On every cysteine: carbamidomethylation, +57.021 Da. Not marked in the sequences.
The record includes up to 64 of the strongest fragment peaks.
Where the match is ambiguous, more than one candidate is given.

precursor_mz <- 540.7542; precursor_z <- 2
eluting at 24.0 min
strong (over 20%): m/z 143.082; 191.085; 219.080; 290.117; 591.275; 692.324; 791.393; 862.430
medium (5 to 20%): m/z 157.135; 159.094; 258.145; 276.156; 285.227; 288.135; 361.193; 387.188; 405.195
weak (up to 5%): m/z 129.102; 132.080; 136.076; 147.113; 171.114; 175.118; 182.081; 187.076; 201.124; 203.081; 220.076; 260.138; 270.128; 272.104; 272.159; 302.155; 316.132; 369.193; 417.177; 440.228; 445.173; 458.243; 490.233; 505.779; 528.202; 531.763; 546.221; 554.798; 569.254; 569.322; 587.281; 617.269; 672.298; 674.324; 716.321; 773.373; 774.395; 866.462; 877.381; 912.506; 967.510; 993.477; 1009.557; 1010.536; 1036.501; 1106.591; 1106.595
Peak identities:
| m/z | ion |
|---|---|
| 147.113 | y1 |
| 276.156 | y2 |
| 405.195 | y3 |
| 591.275 | y4 |
| 692.324 | y5 |
| 791.393 | y6 |
| 862.430 | y7 |
| 993.477 | y8 |
| 219.080 | b2 |
| 290.117 | b3 |
| 490.233 | b5 |
| 129.102 | y1-H2O |
| 258.145 | y2-H2O |
| 387.188 | y3-H2O |
| 272.104 | b3-H2O |
| 191.085 | a2 |
| 171.114 | internal AV |
| 201.124 | internal VT |
| 260.138 | internal TW-CO |
| 272.159 | internal AVT |
| 288.135 | internal TW |
| 302.155 | internal MAV |
| 417.177 | internal TWE |
| 445.173 | internal WEE |
| 458.243 | internal AVTW |
| 546.221 | internal TWEE |
| 159.094 | immonium W |
ID: SMAVTWEEK (99%)
Modifications: none
Molecular formula: C47H73N11O16S
Precursor mass error: -1.8 ppm
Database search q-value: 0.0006
Protein match: Cytochrome c-2 (LOC101493056, A0A1S2YXE8)
Protein positions: 63-71
Taxon: Cicer arietinum
Order taken from the database: none

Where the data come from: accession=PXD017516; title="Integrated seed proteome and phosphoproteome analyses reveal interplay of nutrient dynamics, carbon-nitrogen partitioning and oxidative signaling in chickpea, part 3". Taxon: Cicer arietinum. Protease for the digest: trypsin. Acquisition instrument: TripleTOF 6600.